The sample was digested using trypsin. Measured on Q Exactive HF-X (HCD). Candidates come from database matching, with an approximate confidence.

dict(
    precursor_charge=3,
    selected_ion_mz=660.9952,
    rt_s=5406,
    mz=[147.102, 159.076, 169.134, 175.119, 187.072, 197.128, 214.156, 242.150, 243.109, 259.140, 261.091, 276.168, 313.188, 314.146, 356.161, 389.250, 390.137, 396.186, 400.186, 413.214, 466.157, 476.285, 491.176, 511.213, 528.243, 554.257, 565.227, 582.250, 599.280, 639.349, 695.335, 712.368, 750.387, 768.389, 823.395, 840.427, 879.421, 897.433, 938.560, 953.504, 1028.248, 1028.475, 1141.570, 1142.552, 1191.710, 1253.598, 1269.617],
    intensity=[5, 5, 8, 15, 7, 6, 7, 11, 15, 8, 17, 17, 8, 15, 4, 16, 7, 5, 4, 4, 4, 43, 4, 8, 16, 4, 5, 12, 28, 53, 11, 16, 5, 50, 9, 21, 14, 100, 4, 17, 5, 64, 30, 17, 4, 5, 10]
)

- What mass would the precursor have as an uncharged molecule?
  With 1.00728 as the proton mass, (m/z − 1.00728) × 3 = 1979.964 Da.

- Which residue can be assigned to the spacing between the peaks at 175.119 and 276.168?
  A gap of 101.049 fits threonine (T), residue mass 101.048.

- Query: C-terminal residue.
  Arginine, symbol R.

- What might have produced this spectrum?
  - ADVNQAIQIMEEYSITR (confident)

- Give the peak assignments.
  [(897.433, "y7"), (1028.475, "y8"), (639.349, "y5"), (768.389, "y6"), (476.285, "y4"), (1141.570, "y9"), (599.280, "b6"), (840.427, "b8"), (276.168, "y2"), (261.091, "int(ME)"), (953.504, "b9"), (712.368, "b7"), (528.243, "b5"), (389.250, "y3"), (243.109, "int(NQ)"), (175.119, "y1"), (314.146, "int(NQA)"), (879.421, "y7-H2O"), (582.250, "b6-NH3"), (695.335, "b7-NH3"), (242.150, "int(IQ)"), (1269.617, "y10"), (823.395, "b8-NH3"), (259.140, "y2-NH3"), (511.213, "b5-NH3"), (313.188, "int(QAI)"), (214.156, "int(IQ-CO)"), (390.137, "int(MEE)"), (187.072, "b2"), (159.076, "a2"), (750.387, "y6-H2O"), (413.214, "int(VNQA)"), (400.186, "b4")]